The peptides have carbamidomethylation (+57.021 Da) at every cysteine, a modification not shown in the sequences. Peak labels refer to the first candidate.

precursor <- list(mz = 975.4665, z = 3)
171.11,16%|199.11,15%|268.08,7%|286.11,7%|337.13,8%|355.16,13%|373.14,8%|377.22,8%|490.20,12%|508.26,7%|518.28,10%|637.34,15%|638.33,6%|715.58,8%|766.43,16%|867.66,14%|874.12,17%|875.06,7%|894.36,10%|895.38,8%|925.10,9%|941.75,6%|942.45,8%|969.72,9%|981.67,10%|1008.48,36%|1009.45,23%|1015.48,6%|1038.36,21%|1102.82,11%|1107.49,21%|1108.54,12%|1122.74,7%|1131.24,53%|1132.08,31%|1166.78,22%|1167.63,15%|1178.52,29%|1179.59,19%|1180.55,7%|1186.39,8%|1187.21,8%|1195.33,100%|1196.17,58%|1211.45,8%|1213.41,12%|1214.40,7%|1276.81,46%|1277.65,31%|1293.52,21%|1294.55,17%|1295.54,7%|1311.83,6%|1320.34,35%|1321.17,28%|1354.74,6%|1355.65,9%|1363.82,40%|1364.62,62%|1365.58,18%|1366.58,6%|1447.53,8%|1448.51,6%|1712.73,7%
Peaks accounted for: a2 = 171.11, b2 = 199.11, b3-H2O = 268.08, b3 = 286.11, b4-H2O = 355.16, b4 = 373.14, y3 = 377.22, y4 = 490.20, a5 = 508.26, y5 = 637.34, y5 13C = 638.33, y6 = 766.43, b17²⁺ = 874.12, y7 = 894.36, y16²⁺ = 925.10, parent-H2O³⁺ = 969.72, y17²⁺ = 981.67, y8 = 1008.48, y8 13C = 1009.45, y18²⁺ = 1038.36, y19²⁺ = 1102.82, y9 = 1107.49, y9 13C = 1108.54, y20²⁺ = 1131.24, y21²⁺ = 1166.78, y10 = 1178.52, y10 13C = 1179.59, y22²⁺ = 1195.33, b12 = 1213.41, b12 13C = 1214.40, y23²⁺ = 1276.81, y11 = 1293.52, y11 13C = 1294.55, y24²⁺ = 1320.34, y25-H2O²⁺ = 1354.74, y25²⁺ = 1363.82, y12 = 1364.62, y12 13C = 1365.58, b14 = 1447.53, b14 13C = 1448.51
Best candidate: TPSSYGAGELLDFSLADAVNQEFLTTR + a sodium ion in place of a proton (+21.982 Da) (site open) (confidence 90%)
Neutral mass: 2923.378 Da

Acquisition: The biological material was derived from Homo sapiens. Enzyme: trypsin. For these measurements the instrument was Orbitrap Fusion Lumos and fragmentation was done by HCD. Low-resolution MS/MS; allow 0.5 m/z on fragment masses.